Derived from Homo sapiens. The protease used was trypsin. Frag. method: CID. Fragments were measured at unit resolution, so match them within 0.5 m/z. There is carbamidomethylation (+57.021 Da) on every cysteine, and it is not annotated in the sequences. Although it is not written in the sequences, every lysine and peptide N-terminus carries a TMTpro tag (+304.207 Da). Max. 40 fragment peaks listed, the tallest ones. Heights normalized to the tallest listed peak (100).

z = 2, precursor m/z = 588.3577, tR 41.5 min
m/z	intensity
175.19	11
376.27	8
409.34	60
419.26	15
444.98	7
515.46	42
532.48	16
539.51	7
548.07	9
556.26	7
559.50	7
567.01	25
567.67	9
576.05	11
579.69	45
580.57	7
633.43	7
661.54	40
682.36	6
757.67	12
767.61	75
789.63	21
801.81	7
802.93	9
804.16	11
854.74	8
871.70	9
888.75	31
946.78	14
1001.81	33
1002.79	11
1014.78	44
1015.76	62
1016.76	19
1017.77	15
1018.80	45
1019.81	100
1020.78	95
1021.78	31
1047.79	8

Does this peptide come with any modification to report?
No.

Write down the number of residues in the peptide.
It contains 7 residues.

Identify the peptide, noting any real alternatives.
#1 NLEQVLR (prob. 0.99)

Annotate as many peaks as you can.
175.19	y1
515.46	y4
757.67	y6
419.26	b1
532.48	b2
661.54	b3
789.63	b4
888.75	b5
1001.81	b6
871.70	b5-NH3
633.43	a3
579.69	prec-H2O²⁺
1002.79	b6 M+1

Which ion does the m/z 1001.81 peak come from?
Peak at m/z 1001.81, assigned b6: the first 6 residues (NLEQVL), charge 1+.